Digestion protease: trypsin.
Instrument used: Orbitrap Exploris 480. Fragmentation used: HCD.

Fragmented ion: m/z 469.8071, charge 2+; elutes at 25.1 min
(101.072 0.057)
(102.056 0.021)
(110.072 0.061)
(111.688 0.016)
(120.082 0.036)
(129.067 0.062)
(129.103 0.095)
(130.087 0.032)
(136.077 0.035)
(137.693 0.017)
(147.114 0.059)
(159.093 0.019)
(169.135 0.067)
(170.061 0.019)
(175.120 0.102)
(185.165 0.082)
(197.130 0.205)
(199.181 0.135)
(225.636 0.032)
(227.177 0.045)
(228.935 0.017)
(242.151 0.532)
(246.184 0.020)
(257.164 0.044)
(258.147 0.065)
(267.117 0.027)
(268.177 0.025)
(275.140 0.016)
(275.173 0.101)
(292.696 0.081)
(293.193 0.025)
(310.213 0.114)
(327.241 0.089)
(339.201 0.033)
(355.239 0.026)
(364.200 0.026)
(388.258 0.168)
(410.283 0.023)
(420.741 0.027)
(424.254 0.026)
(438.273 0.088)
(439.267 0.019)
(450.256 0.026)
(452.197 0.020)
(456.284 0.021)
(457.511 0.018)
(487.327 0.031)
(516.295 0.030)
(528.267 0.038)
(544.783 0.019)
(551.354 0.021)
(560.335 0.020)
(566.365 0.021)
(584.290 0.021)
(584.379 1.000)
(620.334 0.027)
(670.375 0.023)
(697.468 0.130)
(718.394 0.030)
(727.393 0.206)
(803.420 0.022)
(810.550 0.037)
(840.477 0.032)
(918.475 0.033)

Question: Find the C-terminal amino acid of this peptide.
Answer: It is lysine (K).

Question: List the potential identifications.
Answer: GALIPVLQK
Match confidence: 99%
Close rivals: -

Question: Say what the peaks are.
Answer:
| m/z | ion |
|---|---|
| 101.072 | a2+ |
| 129.067 | b2+ |
| 129.103 | y1-H2O+ |
| 130.087 | y1-NH3+ |
| 147.114 | y1+ |
| 169.135 | internal PV-CO |
| 197.130 | internal PV |
| 199.181 | internal LI-CO |
| 227.177 | internal LI |
| 242.151 | b3+ |
| 257.164 | y2-H2O+ |
| 258.147 | y2-NH3+ |
| 275.173 | y2+ |
| 292.696 | y5++ |
| 310.213 | internal IPV |
| 327.241 | a4+ |
| 355.239 | b4+ |
| 388.258 | y3+ |
| 438.273 | internal PVLQ |
| 487.327 | y4+ |
| 551.354 | b6+ |
| 584.379 | y5+ |
| 697.468 | y6+ |
| 810.550 | y7+ |

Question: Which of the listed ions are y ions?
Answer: y1, y2, y3, y4, y5, y6 and y7.

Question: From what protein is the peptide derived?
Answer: NADH-quinone oxidoreductase subunit E-like (DEACI_0616, A0A8S0WX46), residues 28 to 36.